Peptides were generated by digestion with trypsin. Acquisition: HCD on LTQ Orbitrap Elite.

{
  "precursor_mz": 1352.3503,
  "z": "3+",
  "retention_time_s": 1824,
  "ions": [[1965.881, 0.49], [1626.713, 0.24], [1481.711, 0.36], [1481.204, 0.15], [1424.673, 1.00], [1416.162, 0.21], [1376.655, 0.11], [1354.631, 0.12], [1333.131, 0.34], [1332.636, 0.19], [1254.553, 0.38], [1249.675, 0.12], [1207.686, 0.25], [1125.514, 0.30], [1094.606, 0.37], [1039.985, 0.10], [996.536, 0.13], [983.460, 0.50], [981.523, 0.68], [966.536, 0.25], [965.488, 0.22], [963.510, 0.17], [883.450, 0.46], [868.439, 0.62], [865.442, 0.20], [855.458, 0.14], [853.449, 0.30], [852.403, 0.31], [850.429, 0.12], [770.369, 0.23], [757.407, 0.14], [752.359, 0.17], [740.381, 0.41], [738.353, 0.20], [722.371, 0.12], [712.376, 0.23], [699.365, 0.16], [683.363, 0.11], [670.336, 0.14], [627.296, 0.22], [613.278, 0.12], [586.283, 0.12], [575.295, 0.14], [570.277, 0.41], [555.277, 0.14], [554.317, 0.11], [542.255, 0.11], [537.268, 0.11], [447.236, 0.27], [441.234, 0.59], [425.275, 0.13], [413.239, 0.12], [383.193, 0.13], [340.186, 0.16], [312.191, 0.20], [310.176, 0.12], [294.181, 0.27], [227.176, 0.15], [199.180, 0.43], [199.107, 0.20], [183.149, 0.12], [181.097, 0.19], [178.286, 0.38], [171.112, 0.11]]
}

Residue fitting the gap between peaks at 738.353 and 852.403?
The residue matching the gap of 114.050 is asparagine (N), residue mass 114.043.

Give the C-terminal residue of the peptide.
Lysine, i.e. K.

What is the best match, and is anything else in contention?
IIPTLEEGLQLPSPTATSQLPLESDAVEC[+57.0215]LNYQHYK
Reliability: secure, 99%

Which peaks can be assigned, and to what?
1424.673 y11, 441.234 internal PTLE, 983.460 y16 2+, 1965.881 y16, 199.180 a2, 570.277 internal PTLEE, 1254.553 y9, 1094.606 b10, 1481.711 y26 2+ isotope, 1333.131 y23 2+ isotope, 852.403 y6, 1125.514 y8, 447.236 y3, 294.181 internal IPT-H2O, 1207.686 b11, 966.536 b9, 1626.713 y13, 627.296 internal PTLEEG, 965.488 y7, 1416.162 y25-NH3 2+, 738.353 y5, 199.107 internal PT, 312.191 internal IPT, 181.097 internal PT-H2O, 1332.636 y23 2+, 340.186 internal PLE, 227.176 b2, 1481.204 y26 2+, 575.295 y4, 555.277 internal PSPTAT, 383.193 internal PSPT, 425.275 b4, 310.176 y2, 586.283 internal PTATSQ, 613.278 internal PLESDA, 171.112 internal GL, 1039.985 y17 2+

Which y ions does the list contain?
y2, y3, y4, y5, y6, y7, y8, y9, y11, y13, y16, y17, y23 and y26.

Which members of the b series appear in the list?
b2, b4, b9, b10 and b11.

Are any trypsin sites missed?
No.